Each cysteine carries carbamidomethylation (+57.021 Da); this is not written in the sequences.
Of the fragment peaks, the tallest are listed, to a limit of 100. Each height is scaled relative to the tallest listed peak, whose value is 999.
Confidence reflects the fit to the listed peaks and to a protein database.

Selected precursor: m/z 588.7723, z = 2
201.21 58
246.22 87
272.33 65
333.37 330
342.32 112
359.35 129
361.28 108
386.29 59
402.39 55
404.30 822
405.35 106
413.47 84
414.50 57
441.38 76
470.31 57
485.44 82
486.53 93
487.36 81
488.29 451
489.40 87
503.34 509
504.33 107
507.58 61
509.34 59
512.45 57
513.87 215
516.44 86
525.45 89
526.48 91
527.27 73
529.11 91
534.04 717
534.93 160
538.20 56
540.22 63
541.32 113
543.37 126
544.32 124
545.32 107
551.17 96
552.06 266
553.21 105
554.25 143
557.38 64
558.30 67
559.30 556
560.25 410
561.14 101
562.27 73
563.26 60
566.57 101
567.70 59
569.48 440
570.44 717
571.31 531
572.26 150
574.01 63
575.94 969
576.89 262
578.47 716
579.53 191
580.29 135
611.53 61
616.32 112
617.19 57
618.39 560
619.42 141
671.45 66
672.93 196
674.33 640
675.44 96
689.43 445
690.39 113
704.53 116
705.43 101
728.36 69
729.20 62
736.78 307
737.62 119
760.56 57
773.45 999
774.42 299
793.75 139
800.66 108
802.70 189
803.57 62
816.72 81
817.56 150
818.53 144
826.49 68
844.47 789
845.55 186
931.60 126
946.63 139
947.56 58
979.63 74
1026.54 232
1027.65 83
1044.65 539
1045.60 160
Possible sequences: {"ATDAEADVASLN": "high"}
Modified residues: none | Formula: C47H77N13O22 | Calculated monoisotopic mass: 1175.5306 Da | Precursor error: -0.5 ppm | Matched intensity: 45% | Backbone bonds with an ion: 8 of 11 | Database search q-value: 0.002 | Neutral mass: 1175.530 Da | Peptide ends: one end was not made by the enzyme | Order not shown by the fragments: A1-A4
Fragment ions: y2 246.22, y3 333.37, b4 359.35, y4-H2O 386.29, y4 404.30, y4 isotope 405.35, b5-H2O 470.31, b5 488.29, b5 isotope 489.40, y5 503.34, y5 isotope 504.33, b6-H2O 541.32, b6 559.30, y6 618.39, y6 isotope 619.42, y7-H2O 671.45, b7 674.33, b7 isotope 675.44, y7 689.43, y7 isotope 690.39, b8 773.45, b8 isotope 774.42, b9-H2O 826.49, b9 844.47, b9 isotope 845.55, b10 931.60, b11-H2O 1026.54, b11-H2O isotope 1027.65, b11 1044.65, b11 isotope 1045.60

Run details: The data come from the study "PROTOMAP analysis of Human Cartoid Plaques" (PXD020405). The analysed material came from Homo sapiens. Protein cleavage by trypsin. The fragmentation method was CID. MS2 resolution: low (0.5 m/z tolerance).